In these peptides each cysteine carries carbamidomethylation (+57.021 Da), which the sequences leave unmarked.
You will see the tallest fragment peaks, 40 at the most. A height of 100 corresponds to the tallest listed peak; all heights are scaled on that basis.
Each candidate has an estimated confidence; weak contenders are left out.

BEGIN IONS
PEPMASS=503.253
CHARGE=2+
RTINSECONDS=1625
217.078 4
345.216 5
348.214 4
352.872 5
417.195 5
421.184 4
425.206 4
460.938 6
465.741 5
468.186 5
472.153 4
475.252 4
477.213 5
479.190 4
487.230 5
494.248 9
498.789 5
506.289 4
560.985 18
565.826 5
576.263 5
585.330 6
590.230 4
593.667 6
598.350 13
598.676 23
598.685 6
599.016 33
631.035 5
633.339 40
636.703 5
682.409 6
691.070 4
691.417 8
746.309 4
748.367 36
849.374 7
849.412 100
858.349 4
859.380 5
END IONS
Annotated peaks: y7 = 849.412, y5 = 633.339, y6 = 748.367, parent-H2O(2+) = 494.248, internal MNQL = 487.230, y8-H2O(2+) = 465.741, y7(2+) = 425.206, b7 = 746.309
Best hit: GVTDMNQLK (good, 95%)
Mods: none | Molecular formula: C41H72N12O15S | From protein: Ferredoxin--NADP reductase (NEF87_004805, A0ABY6HYA4) | Position in protein: 627-635 | Taxon: Candidatus Lokiarchaeum | Precursor neutral mass: 1004.491 Da | Stretches of unproven order: G1-V2, M5-Q7, L8-K9

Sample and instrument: Sample: Candidatus Lokiarchaeum ossiferum. Experimental condition: material: formaldehyde-crosslinked cell lysate; treatment: IgG beads (control); extract: immunoprecipitation, on-bead digest. Peptides were generated by digestion with trypsin. Instrument = timsTOF HT.